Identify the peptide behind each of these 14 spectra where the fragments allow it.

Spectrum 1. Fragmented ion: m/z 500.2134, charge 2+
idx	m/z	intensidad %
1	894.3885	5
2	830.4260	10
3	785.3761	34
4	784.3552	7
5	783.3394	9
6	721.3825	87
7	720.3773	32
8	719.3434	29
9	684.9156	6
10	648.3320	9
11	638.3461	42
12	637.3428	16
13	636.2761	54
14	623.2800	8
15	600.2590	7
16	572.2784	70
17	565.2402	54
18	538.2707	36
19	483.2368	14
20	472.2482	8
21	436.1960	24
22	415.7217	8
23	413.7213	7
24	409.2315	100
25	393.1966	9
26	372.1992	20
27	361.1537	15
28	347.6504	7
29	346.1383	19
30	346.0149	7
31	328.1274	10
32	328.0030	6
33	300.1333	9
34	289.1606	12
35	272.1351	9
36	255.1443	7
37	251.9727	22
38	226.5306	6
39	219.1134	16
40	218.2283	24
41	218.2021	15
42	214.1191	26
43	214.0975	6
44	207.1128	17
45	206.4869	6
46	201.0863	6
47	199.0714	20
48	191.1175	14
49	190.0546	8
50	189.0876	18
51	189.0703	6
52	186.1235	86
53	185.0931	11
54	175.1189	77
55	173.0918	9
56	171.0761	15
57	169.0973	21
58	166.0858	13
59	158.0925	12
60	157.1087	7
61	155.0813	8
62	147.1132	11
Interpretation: ESFAEM[+15.9949]NR (very high)
Annotation: 157.11 [y1-H2O], 158.09 [y1-NH3], 175.12 [y1], 189.09 [a2], 199.07 [b2-H2O], 272.14 [y2-NH3], 289.16 [y2], 346.14 [b3-H2O], 372.20 [y3-CH4SO], 436.20 [y3], 565.24 [y4], 572.28 [y5-CH4SO], 636.28 [y5], 719.34 [y6-CH4SO], 783.34 [y6]

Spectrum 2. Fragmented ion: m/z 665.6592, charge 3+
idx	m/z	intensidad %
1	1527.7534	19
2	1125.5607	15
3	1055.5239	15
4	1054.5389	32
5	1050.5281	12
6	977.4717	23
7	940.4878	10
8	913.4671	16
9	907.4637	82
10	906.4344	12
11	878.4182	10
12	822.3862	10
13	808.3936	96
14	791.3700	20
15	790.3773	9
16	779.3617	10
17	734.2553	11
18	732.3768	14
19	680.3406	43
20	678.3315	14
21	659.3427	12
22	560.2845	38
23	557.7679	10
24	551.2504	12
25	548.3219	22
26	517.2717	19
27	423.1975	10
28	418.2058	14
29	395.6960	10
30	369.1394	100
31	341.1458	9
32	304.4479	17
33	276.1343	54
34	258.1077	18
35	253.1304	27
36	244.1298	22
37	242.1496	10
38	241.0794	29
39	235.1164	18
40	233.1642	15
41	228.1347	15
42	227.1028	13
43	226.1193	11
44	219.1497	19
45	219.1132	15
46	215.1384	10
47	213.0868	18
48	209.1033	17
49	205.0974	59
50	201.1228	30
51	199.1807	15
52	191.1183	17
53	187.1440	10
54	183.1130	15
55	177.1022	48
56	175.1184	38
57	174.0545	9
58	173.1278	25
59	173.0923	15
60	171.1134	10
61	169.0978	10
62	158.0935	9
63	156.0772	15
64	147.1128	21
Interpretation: [-17.0265]-QEQVTAAVAHAVEQQM[+15.9949]QK (high)
Annotation: 147.11 [y1], 213.09 [a2], 241.08 [b2], 341.15 [a3], 369.14 [b3], 551.25 [b5-H2O], 557.77 [y9++], 906.43 [y7], 913.47 [y8-CH4SO], 977.47 [y8], 1050.53 [y9-CH4SO], 1527.75 [y14]

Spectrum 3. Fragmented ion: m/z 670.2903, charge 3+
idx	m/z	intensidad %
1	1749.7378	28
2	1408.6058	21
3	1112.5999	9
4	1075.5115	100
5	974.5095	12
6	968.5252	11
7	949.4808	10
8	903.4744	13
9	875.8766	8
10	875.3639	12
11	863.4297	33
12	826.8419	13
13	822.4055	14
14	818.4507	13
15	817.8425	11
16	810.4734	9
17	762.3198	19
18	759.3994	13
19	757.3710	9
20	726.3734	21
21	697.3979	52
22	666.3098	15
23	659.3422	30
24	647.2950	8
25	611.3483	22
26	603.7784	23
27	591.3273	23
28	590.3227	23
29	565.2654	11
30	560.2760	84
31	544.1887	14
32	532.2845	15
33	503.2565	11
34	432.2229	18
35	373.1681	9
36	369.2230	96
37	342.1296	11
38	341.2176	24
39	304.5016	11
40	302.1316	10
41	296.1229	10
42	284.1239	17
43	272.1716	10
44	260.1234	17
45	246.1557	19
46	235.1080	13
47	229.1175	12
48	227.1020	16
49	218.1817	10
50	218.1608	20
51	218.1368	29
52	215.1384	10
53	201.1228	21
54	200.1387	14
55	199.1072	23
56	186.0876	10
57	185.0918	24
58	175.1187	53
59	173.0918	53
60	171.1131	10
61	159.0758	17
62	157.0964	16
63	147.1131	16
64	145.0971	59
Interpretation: TASPEDSDMPDHDLEPPR (very high)
Annotation: 145.10 [a2], 157.10 [internal SP-CO], 159.08 [internal AS], 173.09 [b2], 175.12 [y1], 185.09 [internal SP], 199.11 [internal PE-CO], 201.12 [internal DL-CO], 227.10 [internal PE], 229.12 [internal DL], 260.12 [b3], 272.17 [y2], 342.13 [internal PED], 369.22 [y3], 432.22 [y7++], 544.19 [internal PEDSD], 603.78 [y10++], 611.35 [y5], 726.37 [y6], 762.32 [y13++], 817.84 [y14-H2O++], 826.84 [y14++], 863.43 [y7], 875.36 [y15++], 1075.51 [y9], 1408.61 [y12], 1749.74 [y15]

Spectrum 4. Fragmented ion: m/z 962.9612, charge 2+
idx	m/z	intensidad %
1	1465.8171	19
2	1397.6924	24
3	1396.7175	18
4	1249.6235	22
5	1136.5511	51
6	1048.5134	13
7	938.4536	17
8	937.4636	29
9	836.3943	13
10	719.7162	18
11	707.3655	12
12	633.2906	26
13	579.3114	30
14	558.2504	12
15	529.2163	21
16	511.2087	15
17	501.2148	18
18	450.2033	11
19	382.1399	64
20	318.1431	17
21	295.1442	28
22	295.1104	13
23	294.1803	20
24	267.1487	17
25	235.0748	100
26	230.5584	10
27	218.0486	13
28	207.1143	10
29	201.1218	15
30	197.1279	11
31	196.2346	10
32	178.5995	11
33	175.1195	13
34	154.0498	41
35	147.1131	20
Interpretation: SM[+15.9949]FFFLAQTEQGDIFK (very high)
Annotation: 147.11 [y1], 235.07 [b2], 267.15 [internal FF-CO], 294.18 [y2], 295.11 [internal M[+15.9949]F], 295.14 [internal FF], 318.14 [b3-CH4SO], 382.14 [b3], 501.21 [a4], 511.21 [b4-H2O], 529.22 [b4], 579.31 [y5], 707.37 [y6], 937.46 [y8], 1048.51 [y9-NH3], 1136.55 [y10], 1249.62 [y11], 1396.72 [y12]

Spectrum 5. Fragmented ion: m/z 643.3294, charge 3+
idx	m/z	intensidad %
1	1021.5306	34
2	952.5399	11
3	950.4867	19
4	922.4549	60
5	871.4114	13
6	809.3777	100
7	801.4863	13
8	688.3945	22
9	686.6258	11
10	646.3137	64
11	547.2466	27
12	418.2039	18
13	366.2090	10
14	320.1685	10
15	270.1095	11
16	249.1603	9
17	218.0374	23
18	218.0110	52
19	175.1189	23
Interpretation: GSTTATFAAVVLYVENER (high)
Annotation: 175.12 [y1], 418.20 [y3], 547.25 [y4], 646.31 [y5], 809.38 [y6], 922.45 [y7], 1021.53 [y8]

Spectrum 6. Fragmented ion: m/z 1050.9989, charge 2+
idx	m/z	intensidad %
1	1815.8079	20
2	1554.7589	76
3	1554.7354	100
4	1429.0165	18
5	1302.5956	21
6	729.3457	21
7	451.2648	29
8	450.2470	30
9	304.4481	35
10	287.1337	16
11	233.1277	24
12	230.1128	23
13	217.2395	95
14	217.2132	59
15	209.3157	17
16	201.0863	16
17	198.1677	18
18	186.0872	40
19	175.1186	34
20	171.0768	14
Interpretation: GQTPYPGVENSEIYDYLR (high)
Annotation: 175.12 [y1], 186.09 [b2], 287.13 [b3], 451.26 [y3], 729.35 [y5], 1554.74 [y13]

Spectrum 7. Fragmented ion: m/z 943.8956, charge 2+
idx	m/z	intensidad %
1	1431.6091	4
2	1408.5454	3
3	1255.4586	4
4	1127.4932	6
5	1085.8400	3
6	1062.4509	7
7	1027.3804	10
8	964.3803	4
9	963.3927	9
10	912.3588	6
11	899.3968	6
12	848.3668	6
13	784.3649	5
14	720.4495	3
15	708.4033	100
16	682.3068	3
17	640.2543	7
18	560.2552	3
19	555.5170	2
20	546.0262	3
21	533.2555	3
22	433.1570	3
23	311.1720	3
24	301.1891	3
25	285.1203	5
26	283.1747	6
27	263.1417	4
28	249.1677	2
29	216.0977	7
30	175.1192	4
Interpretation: AGSISSEEVDGSQGNM[+15.9949]M[+15.9949]R (high)
Annotation: 175.12 [y1], 216.10 [b3], 311.17 [b4-H2O], 640.25 [y5], 848.37 [y8-CH4SO], 912.36 [y8], 963.39 [y9-CH4SO], 1027.38 [y9]

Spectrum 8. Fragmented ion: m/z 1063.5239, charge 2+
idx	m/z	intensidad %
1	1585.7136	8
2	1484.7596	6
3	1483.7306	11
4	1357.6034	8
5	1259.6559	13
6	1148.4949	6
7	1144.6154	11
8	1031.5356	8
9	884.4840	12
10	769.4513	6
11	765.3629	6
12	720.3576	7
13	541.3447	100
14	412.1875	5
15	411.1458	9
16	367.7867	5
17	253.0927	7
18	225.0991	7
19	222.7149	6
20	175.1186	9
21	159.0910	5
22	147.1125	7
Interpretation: [-17.0265]-QETSLTSHDLFDIDPVVAR (high)
Annotation: 175.12 [y1], 225.10 [internal SH], 253.09 [internal HD], 411.15 [b4-H2O], 541.34 [y5], 769.45 [y7], 884.48 [y8], 1031.54 [y9], 1144.62 [y10], 1259.66 [y11], 1357.60 [b12], 1483.73 [y13], 1585.71 [b14]

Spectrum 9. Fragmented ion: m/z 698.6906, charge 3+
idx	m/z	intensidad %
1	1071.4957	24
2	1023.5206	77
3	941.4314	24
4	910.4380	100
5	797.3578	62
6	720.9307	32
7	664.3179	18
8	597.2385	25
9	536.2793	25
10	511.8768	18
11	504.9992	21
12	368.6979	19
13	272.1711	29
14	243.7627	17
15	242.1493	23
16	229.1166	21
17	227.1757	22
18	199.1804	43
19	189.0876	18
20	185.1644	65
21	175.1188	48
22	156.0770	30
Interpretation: LLVDMDPRMLVSC[+71.0371]IDFR (high)
Annotation: 175.12 [y1], 199.18 [a2], 227.18 [b2], 229.12 [internal ID], 536.28 [b9++], 910.44 [y7], 1023.52 [y8]

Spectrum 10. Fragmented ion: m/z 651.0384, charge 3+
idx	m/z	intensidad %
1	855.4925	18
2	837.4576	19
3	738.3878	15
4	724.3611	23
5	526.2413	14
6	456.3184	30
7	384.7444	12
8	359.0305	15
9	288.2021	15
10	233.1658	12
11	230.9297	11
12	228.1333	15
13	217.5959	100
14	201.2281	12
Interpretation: NLIGSELKVIESPWPLR (low)
Annotation: 228.13 [b2], 288.20 [y2], 738.39 [y6-NH3], 855.49 [b8]

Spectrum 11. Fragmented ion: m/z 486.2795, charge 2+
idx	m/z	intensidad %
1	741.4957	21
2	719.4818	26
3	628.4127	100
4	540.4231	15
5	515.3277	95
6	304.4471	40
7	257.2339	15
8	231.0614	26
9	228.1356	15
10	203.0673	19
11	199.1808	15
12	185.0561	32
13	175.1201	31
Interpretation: DDLLNLLR (very high)
Annotation: 175.12 [y1], 203.07 [a2], 228.14 [internal LN], 231.06 [b2], 515.33 [y4], 628.41 [y5], 741.50 [y6]

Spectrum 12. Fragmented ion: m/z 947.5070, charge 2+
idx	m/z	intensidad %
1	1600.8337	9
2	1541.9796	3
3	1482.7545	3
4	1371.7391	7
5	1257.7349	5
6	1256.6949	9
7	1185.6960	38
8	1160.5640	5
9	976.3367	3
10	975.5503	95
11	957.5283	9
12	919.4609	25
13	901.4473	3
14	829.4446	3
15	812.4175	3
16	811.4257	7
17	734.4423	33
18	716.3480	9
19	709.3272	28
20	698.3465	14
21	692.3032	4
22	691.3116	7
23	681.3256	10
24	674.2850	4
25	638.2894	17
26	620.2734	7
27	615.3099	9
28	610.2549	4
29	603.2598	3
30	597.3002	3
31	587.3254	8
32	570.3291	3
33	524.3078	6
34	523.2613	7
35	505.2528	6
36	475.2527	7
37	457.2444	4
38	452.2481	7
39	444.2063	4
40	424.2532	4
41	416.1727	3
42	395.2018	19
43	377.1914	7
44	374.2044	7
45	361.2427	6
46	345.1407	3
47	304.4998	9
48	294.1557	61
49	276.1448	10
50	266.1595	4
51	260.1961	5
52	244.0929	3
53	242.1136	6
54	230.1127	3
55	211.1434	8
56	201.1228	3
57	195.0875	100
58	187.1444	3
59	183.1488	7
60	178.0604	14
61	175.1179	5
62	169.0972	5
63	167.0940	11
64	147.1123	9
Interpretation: GHVTQDAPIPGSPLYTIK (very high)
Annotation: 147.11 [y1], 167.09 [a2], 169.10 [internal AP], 183.15 [internal PI-CO], 195.09 [b2], 201.12 [internal VT], 211.14 [internal PI], 230.11 [internal TQ], 242.11 [internal PGS], 244.09 [internal QD], 260.20 [y2], 266.16 [a3], 276.14 [b3-H2O], 294.16 [b3], 345.14 [internal TQD], 361.24 [y3], 374.20 [internal PLY], 377.19 [b4-H2O], 395.20 [b4], 444.21 [internal VTQD], 452.25 [internal PIPGS], 475.25 [internal PLYT], 505.25 [b5-H2O], 523.26 [b5], 524.31 [y4], 615.31 [internal PGSPLY], 620.27 [b6-H2O], 638.29 [b6], 681.33 [a7], 691.31 [b7-H2O], 692.30 [b7-NH3], 709.33 [b7], 734.44 [y6], 901.45 [b9-H2O], 919.46 [b9], 957.53 [y9-H2O], 975.55 [y9], 1160.56 [b12], 1185.70 [y11], 1371.74 [y13], 1600.83 [y15]

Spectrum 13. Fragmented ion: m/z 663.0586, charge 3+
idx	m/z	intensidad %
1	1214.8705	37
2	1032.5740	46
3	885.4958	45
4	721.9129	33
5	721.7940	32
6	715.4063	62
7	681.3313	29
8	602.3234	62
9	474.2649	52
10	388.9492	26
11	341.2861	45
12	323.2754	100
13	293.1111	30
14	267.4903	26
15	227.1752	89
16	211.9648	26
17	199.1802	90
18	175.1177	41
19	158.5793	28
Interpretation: LILLYEPLFGLLQEVAR (high)
Annotation: 175.12 [y1], 199.18 [a2], 227.18 [b2], 293.11 [internal YE], 474.26 [y4], 602.32 [y5], 715.41 [y6], 1032.57 [y9]

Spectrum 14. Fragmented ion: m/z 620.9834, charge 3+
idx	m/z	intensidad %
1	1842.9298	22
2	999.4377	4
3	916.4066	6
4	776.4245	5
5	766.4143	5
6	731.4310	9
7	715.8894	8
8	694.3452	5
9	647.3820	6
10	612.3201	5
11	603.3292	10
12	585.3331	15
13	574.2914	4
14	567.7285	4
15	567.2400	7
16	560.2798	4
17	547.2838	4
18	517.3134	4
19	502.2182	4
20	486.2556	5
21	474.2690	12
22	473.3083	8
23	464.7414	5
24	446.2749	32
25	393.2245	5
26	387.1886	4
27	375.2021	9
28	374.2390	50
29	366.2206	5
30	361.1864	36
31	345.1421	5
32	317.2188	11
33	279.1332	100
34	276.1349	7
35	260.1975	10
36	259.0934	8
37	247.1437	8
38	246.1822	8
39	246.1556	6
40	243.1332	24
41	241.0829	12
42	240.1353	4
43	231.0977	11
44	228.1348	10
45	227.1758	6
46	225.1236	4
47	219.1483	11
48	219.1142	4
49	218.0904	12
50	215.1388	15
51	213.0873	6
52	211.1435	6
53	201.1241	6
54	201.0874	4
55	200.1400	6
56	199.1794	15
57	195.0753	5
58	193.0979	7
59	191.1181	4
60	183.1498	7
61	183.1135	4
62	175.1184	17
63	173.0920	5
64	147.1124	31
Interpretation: EEATKEEEAIKEEVVK (very high)
Annotation: 147.11 [y1], 231.10 [a2], 241.08 [b2-H2O], 246.18 [y2], 259.09 [b2], 366.22 [y6++], 585.33 [y5-H2O], 603.33 [y5], 694.35 [b12++], 715.89 [y12++], 731.43 [y6], 766.41 [y13++], 999.44 [b9-H2O]

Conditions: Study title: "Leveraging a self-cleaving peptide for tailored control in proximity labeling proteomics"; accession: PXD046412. Derived from Homo sapiens. The study tests a T2A self-cleaving peptide and a non-cleavable mutant as matched controls for TurboID proximity labeling, so that the protein of interest is present in both experimental and control setups. It is applied to find interactors of the glucocorticoid receptor and the SARS-CoV-2 nucleocapsid and NSP7 proteins in doxycycline-inducible human cells. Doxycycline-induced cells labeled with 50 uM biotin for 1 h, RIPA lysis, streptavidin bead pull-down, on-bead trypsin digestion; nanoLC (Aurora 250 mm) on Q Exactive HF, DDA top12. Cleavage enzyme: trypsin. Spectrometer: Q Exactive HF. The software merged each recognised isotope cluster into one peak at charge 1.